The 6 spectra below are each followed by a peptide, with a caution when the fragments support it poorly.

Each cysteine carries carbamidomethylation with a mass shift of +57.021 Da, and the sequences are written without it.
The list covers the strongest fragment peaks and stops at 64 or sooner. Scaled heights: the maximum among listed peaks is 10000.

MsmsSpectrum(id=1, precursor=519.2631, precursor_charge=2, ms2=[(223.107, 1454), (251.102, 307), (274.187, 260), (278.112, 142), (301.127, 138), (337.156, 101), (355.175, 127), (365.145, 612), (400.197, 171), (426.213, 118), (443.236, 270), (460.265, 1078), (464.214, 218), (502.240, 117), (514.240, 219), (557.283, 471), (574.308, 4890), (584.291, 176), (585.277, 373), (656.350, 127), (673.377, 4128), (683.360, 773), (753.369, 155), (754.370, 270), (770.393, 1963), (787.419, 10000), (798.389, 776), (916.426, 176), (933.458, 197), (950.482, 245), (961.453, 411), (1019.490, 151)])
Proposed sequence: no confident match

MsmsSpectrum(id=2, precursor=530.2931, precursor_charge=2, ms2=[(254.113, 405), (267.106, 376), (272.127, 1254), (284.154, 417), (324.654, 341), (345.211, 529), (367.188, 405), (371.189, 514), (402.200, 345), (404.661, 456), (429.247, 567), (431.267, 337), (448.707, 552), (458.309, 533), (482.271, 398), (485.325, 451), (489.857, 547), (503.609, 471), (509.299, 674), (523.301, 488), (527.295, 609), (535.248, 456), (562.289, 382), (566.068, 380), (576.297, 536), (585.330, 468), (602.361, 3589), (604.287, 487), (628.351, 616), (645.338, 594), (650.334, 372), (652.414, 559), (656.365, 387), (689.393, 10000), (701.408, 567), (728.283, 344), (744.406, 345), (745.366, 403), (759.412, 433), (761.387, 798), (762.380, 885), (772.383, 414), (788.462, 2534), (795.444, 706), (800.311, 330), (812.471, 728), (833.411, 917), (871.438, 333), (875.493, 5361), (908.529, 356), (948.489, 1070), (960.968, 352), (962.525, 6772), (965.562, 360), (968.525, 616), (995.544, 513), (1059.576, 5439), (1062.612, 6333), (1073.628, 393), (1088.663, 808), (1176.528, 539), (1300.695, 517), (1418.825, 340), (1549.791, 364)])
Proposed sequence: unknown

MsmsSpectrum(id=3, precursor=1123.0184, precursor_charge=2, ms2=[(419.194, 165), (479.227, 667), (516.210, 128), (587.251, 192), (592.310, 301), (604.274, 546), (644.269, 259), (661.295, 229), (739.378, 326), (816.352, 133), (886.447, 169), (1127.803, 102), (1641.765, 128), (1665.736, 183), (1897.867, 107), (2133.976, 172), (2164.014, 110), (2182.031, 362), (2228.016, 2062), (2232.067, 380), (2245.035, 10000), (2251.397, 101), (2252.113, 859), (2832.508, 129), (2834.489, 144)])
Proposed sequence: NTISGMQKFMGEDLNFQER, 60%
Labelled peaks: 587.251 b6-17, 604.274 b6, 1641.765 y13, 2245.035 prec

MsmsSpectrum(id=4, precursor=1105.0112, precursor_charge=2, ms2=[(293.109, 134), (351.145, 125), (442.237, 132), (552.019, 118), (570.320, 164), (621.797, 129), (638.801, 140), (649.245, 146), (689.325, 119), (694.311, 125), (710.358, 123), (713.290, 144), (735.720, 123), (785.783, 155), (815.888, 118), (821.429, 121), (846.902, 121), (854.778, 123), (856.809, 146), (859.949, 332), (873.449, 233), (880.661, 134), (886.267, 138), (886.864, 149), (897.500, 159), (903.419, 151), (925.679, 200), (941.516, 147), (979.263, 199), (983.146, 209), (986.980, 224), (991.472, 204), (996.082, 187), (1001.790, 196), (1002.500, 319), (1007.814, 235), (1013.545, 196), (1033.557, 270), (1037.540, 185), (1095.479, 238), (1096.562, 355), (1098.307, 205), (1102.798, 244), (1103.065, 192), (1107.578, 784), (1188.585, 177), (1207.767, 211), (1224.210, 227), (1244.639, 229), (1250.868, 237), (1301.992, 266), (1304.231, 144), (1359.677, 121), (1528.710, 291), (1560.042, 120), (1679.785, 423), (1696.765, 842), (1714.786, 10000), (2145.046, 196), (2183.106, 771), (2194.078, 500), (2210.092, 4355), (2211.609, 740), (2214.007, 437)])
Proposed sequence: no peptide assigned

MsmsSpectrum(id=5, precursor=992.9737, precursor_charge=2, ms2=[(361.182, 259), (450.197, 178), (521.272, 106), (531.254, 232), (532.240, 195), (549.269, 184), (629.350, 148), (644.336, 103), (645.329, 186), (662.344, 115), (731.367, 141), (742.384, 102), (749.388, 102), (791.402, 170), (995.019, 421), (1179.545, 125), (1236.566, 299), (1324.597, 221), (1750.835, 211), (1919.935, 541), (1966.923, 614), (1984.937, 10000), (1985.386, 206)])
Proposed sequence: YGAGVTKEVGM[Oxidation]DLQNMGAK, 40%; else YGAGVTKEVGMDLQNM[Oxidation]GAK, 20%
Labelled peaks, taking the likeliest candidate: 521.272 a6, 531.254 b6-18, 532.240 y10-17(2+), 549.269 b6, 1179.545 y11, 1984.937 prec

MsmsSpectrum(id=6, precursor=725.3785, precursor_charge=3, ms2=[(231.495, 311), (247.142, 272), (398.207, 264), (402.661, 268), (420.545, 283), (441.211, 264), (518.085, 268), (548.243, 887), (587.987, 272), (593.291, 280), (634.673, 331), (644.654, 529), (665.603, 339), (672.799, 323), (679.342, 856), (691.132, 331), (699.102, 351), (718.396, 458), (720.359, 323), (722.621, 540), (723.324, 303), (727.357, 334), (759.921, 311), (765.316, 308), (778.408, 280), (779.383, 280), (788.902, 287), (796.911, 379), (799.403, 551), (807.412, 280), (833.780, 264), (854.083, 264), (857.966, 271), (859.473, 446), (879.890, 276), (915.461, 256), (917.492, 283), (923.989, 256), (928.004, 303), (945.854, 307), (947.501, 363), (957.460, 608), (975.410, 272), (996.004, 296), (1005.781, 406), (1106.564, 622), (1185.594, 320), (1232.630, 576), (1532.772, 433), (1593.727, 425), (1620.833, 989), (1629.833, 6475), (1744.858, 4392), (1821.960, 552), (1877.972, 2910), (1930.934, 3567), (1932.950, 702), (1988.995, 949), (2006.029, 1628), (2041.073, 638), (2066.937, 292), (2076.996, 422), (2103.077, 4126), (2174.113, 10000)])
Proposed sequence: unassigned

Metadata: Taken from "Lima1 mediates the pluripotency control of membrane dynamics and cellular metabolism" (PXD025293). Organism of origin: Mus musculus. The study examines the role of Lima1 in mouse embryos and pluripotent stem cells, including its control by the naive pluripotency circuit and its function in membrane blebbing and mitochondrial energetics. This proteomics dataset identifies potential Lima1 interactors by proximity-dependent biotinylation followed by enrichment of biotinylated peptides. enzyme=trypsin. Data were collected on timsTOF Pro. Fragment peaks have been charge-reduced to 1+ wherever their charge could be determined.